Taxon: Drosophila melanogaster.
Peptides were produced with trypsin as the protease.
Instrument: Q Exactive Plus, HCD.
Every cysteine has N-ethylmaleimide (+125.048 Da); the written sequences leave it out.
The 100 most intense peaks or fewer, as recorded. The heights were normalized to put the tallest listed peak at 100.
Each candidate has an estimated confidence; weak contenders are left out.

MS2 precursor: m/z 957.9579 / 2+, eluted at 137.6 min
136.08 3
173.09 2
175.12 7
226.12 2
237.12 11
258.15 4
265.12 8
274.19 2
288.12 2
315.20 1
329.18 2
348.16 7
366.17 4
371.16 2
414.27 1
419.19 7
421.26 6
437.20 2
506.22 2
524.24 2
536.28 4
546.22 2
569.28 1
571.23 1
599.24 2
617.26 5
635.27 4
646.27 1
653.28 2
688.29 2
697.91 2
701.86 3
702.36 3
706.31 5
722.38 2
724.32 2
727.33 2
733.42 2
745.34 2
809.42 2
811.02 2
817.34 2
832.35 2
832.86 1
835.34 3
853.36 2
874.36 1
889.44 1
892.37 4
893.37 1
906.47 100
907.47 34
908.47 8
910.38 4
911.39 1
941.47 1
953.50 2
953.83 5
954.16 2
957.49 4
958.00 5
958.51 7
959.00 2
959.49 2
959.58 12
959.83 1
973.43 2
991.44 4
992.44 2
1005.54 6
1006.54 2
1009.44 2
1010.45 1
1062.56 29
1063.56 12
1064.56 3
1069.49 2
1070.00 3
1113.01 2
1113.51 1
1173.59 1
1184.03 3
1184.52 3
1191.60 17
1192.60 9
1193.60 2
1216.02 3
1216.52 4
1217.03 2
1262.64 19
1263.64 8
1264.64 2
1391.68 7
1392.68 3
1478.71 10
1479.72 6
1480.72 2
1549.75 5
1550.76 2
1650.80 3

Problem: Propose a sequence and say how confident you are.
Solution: TYTASEAEGVPSSVDFVR (0.99)

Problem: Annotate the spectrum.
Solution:
* 906.47 = y8
* 907.47 = y8 isotope
* 1062.56 = y10
* 1262.64 = y12
* 1191.60 = y11
* 1063.56 = y10 isotope
* 237.12 = a2
* 1478.71 = y14
* 1192.60 = y11 isotope
* 1263.64 = y12 isotope
* 908.47 = y8 2nd isotope
* 265.12 = b2
* 419.19 = b4-H2O
* 175.12 = y1
* 1391.68 = y13
* 348.16 = b3-H2O
* 421.26 = y3
* 1479.72 = y14 isotope
* 1005.54 = y9
* 1549.75 = y15
* 706.31 = b7-H2O
* 910.38 = b9
* 892.37 = b9-H2O
* 366.17 = b3
* 991.44 = b10-H2O
* 536.28 = y4
* 635.27 = b6-H2O
* 1392.68 = y13 isotope
* 136.08 = imm(Y)
* 835.34 = b8-H2O
* 1650.80 = y16
* 1064.56 = y10 2nd isotope
* 1009.44 = b10
* 437.20 = b4
* 1480.72 = y14 2nd isotope
* 1550.76 = y15 isotope
* 992.44 = b10-H2O isotope
* 1264.64 = y12 2nd isotope
* 1193.60 = y11 2nd isotope
* 653.28 = b6
* 724.32 = b7
* 524.24 = b5
* 274.19 = y2
* 173.09 = internal-TA
* 506.22 = b5-H2O
* 722.38 = y6
* 288.12 = internal-ASE
* 853.36 = b8
* 1006.54 = y9 isotope
* 809.42 = y7
* 1010.45 = b10 isotope
* 911.39 = b9 isotope
* 1173.59 = y11-H2O
* 889.44 = y8-NH3
* 893.37 = b9-H2O isotope

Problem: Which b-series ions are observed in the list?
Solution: b2, b3, b4, b5, b6, b7, b8, b9 and b10.